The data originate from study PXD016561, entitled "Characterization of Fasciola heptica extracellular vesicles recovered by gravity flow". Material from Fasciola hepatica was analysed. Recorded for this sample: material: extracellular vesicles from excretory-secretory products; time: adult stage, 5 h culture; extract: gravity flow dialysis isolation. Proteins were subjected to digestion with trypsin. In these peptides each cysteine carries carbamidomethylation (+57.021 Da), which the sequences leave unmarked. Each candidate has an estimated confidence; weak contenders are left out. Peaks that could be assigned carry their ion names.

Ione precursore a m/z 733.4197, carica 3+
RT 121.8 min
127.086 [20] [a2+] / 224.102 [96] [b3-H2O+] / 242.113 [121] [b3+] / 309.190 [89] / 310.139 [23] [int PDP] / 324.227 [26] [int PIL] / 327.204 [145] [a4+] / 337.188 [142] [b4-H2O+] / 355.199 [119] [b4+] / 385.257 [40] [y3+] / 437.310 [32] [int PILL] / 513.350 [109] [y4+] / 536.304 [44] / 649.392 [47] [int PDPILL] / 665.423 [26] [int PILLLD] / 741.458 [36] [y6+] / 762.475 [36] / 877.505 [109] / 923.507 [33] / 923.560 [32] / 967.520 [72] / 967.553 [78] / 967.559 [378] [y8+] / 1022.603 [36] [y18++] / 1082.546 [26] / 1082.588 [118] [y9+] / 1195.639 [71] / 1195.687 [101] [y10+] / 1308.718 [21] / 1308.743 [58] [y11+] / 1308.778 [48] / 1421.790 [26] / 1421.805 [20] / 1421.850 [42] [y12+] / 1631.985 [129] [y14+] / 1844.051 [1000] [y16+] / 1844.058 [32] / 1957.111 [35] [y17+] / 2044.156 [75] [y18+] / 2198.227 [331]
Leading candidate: GPSLPDPILLLDPELDKPIR (0.99)
Mods: none
Chemical formula: C101H168N24O30
Monoisotopic mass: 2197.2358 Da
Mass error: +0.7 ppm
Bonds covered: 12 of 19
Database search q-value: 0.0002
Protein match: T-cell immunomodulatory protein (D915_001347, A0A4E0RM90)
Location: 199-218
Protein's organism: Fasciola hepatica
Residues the ladder does not order: G1-P2, P5-D6, P7-I8, P13-E14, L15-D16, P18-R20